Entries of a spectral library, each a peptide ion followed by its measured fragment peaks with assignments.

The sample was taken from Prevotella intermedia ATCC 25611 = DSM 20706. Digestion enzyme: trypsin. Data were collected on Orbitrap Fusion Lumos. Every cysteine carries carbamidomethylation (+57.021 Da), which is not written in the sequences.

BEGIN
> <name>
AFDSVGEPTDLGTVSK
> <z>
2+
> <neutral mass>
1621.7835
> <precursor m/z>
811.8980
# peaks
	1405.674 (0.10)
	1404.684 (0.10) (y14)
	1202.625 (0.08) (y12)
	1103.557 (0.94) (y11)
	1085.552 (0.06) (y11-H2O)
	1046.534 (0.13) (y10)
	1028.522 (0.07) (y10-H2O)
	917.493 (1.00) (y9)
	899.482 (0.10) (y9-H2O)
	852.412 (0.06)
	684.354 (0.09)
	604.367 (0.20) (y6)
	567.278 (0.13)
	492.245 (0.06)
	491.282 (0.19) (y5)
	474.234 (0.09)
	473.277 (0.08)
	434.261 (0.08) (y4)
	421.172 (0.14) (b4)
	403.161 (0.28) (b4-H2O)
	388.187 (0.08)
	355.161 (0.08)
	350.134 (0.08) (internal FDS)
	334.140 (0.24) (b3)
	332.125 (0.12) (internal FDS-H2O)
	314.134 (0.11) (internal PTD)
	284.124 (0.14) (internal GEP)
	273.160 (0.07)
	263.102 (0.12) (internal FD)
	240.134 (0.09)
	234.145 (0.11) (y2)
	219.113 (0.33) (b2)
	203.066 (0.11) (internal DS)
	191.118 (0.34) (a2)
	178.247 (0.07)
	147.113 (0.06) (y1)
	136.076 (0.09)
	129.102 (0.16) (y1-H2O)
	120.080 (0.19) (immonium F)
	110.071 (0.10)
END
Certainty: 99%